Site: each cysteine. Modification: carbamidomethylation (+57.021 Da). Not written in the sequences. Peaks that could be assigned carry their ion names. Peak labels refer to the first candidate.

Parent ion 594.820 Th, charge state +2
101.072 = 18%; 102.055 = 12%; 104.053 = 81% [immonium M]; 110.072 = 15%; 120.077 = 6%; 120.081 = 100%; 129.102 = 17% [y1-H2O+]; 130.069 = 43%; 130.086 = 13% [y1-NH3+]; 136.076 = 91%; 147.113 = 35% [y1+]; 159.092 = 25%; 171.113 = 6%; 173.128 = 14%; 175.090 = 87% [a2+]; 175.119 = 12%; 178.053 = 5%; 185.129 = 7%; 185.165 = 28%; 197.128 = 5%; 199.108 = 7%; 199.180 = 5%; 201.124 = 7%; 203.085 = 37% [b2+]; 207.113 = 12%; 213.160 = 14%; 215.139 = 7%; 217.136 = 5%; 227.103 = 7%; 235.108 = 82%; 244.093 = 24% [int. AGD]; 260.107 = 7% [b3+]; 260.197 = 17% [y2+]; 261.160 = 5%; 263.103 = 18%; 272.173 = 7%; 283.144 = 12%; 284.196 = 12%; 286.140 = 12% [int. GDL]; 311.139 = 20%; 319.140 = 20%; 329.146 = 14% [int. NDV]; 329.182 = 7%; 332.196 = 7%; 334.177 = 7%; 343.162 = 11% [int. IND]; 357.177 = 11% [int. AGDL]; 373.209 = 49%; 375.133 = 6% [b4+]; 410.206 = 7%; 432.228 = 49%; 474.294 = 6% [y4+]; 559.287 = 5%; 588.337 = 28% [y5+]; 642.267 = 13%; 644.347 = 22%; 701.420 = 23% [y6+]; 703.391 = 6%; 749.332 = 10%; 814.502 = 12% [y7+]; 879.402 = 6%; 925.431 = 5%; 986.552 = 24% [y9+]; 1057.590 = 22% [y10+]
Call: MAGDLINDVLK 0.99
Backbone bonds with an ion: 9 of 10; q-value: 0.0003

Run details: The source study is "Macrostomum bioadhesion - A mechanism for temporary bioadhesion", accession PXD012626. Origin (species): Macrostomum lignano. The sample: strain: DV1; material: tail tissue; extract: deglycosylated. Digested with trypsin. Run on Q Exactive, fragmented with HCD.